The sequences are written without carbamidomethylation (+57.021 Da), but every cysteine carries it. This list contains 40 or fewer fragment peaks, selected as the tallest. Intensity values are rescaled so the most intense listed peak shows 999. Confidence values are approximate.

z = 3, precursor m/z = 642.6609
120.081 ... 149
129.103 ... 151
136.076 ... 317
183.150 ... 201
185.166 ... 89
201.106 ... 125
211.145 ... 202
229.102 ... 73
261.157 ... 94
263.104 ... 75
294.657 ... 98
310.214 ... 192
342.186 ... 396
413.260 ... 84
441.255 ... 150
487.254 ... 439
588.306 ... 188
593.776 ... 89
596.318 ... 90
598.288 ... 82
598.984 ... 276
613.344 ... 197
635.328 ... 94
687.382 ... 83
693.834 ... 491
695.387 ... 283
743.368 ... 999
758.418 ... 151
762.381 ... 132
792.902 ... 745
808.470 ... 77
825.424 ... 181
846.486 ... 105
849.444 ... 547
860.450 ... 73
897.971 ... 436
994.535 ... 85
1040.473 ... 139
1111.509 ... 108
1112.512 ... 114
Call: MPLVVTVNNSAPDCRPR
Posterior probability: 0.90
Not ruled out: none in contention
Theoretical neutral mass: 1924.9611 Da; Explained intensity: 62%; Bonds covered: 7 of 16; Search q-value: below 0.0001; Measured neutral mass: 1924.961 Da
Assignments: [(183.15, "internal-PL-CO"), (201.11, "a2"), (211.15, "internal-PL"), (229.10, "b2"), (294.66, "y4^2"), (310.21, "internal-PLV"), (342.19, "b3"), (413.26, "a4"), (441.26, "b4"), (588.31, "y4"), (593.78, "y10^2"), (598.98, "y16^3"), (693.83, "y12^2"), (743.37, "y13^2"), (792.90, "y14^2"), (849.44, "y15^2"), (897.97, "y16^2")]

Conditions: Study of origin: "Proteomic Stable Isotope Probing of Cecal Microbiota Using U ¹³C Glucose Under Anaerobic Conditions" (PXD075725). Recorded for this sample: organism: mouse cecal microbiota; treatment: 100% U-13C glucose labelling; medium: deoxygenated M9 medium with 0.3 g/L sodium thioglycolate; setting: anaerobic incubation. Digestion protease: trypsin. The fragmentation method was HCD, and the measurements were made on Orbitrap Fusion Lumos.